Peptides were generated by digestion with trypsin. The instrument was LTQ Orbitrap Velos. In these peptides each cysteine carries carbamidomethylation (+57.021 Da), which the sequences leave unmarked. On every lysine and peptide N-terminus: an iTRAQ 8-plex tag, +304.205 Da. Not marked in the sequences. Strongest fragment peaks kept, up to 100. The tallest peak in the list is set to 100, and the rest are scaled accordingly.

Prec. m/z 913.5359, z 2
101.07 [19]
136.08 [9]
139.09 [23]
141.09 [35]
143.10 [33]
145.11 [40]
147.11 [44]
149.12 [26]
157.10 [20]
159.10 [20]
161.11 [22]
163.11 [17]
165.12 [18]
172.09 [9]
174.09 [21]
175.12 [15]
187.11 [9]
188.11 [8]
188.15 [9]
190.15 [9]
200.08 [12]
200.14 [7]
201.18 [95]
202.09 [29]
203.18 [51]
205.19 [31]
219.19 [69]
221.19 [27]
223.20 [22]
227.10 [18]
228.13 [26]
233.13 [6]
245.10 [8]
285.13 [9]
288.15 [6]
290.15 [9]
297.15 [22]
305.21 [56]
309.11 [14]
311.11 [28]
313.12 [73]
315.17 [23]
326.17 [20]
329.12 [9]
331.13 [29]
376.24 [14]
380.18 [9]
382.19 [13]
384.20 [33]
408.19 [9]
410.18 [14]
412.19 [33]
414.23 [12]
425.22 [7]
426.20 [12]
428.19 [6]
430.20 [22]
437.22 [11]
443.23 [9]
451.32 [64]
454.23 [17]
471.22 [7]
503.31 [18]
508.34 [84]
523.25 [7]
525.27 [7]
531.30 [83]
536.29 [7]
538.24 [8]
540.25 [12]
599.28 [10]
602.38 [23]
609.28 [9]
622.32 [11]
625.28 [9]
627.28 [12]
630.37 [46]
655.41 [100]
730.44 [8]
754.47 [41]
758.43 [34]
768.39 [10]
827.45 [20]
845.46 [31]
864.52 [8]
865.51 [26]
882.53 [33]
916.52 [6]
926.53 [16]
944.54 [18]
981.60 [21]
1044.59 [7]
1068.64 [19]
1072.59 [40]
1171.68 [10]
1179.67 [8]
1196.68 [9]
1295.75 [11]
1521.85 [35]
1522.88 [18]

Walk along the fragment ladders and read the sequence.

With a charge of 2+, the precursor at m/z 913.5359 amounts to 1825.057 Da as a neutral molecule.

Start at 19.018 (water plus a proton) and follow the y series from the C-terminus:
y1 451.32: +432.30 = K(+304.21)
y2 508.34: +57.02 = G
y3 655.41: +147.07 = F
y4 754.47: +99.06 = V
y5 882.53: +128.06 = Q
y6 981.60: +99.07 = V
y7 1068.64: +87.04 = S
y8 1196.68: +128.04 = Q
y9 1295.75: +99.07 = V
MH+ minus the last y ion: 530.31 = possibly E + P, after taking off the terminal +304.21 (order not shown)

From a start of one proton (1.007), the b ions read from the N-terminal end:
b2 531.30: +530.29 = possibly E + P, after taking off the terminal +304.21 (order not shown)
b3 630.37: +99.07 = V
b4 758.43: +128.06 = Q
b5 845.46: +87.03 = S
b6 944.54: +99.08 = V
b7 1072.59: +128.05 = Q

Putting the steps together: [gap 530.29]VQSVQVFGK. This is not a full sequence.

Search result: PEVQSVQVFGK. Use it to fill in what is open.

[iTRAQ8plex]-PE accounts for the 530.29 gap (calc. 530.301).
Calculated mass 1825.056 Da; observed 1825.057 Da.

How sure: 99%
Fragment ions: 655.41: y3; 508.34: y2; 531.30: b2; 451.32: y1; 305.21: whole tag; 630.37: b3; 754.47: y4; 1072.59: b7; 758.43: b4; 882.53: y5; 845.46: b5; 865.51: y5-17; 315.17: internal VQS; 602.38: a3; 297.15: internal VQS-18; 981.60: y6; 827.45: b5-18; 101.07: imm(Q); 1068.64: y7; 944.54: b6; 503.31: a2; 926.53: b6-18; 414.23: internal VQSV; 1295.75: y9; 1196.68: y8; 443.23: internal QSVQ; 1179.67: y8-17; 730.44: a4; 1044.59: a7